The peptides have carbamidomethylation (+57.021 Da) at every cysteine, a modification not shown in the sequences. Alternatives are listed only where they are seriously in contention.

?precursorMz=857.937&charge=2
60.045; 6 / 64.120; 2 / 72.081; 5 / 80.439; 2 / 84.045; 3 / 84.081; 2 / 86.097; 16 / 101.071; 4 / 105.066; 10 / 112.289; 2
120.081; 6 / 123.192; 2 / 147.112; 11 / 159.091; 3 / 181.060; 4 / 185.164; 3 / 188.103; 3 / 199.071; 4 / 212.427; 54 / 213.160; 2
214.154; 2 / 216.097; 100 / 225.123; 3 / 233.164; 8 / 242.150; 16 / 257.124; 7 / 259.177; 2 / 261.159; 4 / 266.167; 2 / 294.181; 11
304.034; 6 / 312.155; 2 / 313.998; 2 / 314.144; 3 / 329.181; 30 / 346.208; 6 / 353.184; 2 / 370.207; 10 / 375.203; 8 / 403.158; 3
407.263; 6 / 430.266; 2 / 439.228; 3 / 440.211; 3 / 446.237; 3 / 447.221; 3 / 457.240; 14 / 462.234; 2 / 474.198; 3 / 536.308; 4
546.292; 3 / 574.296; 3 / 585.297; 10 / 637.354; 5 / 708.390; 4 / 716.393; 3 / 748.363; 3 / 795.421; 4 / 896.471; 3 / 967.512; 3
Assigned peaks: y_1+ at 147.112, y_2+ at 294.181, y_3+ at 407.263, y_4+ at 536.308, y_5+ at 637.354, y_6+ at 708.390, y_7+ at 795.421, y_8+ at 896.471, y_9+ at 967.512, b_2+ at 216.097, b_3+ at 329.181, b_4+ at 457.240, b_5+ at 585.297, b_6+ at 748.363, b_2-NH3+ at 199.071, b_3-NH3+ at 312.155, b_4-H2O+ at 439.228, b_4-NH3+ at 440.211, a_1+ at 60.045, a_2+ at 188.103, internal QI-CO at 214.154, internal LF-CO at 233.164, internal QI at 242.150, internal QQ at 257.124, internal LF at 261.159, internal QIQ at 370.207, imm(E-H2O) at 84.045, imm(K-NH3) at 84.081, imm(L/I) at 86.097, imm(Q) at 101.071, imm(F) at 120.081
Assignment: SQIQQYATSATELFK
Estimated probability: 99%
Calculated monoisotopic mass: 1713.8574 Da
Explained intensity: 67%
Backbone bonds with an ion: 13 of 14
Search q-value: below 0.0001
Source protein: Prephenate dehydrogenase [NADP(+)] (CNAG_01997, J9VXP6)
Residues: 243-257
Species: Cryptococcus neoformans
Measured neutral mass: 1713.859 Da

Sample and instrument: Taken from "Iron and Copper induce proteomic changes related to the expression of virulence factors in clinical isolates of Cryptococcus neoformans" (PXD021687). The sample derives from Cryptococcus neoformans VNI. Conditions of this sample: strain: clinical isolate 2807 (VNI); material: cytoplasmic protein extract of yeast cells; medium: minimal medium. Digested with trypsin. Recorded on Q Exactive HF.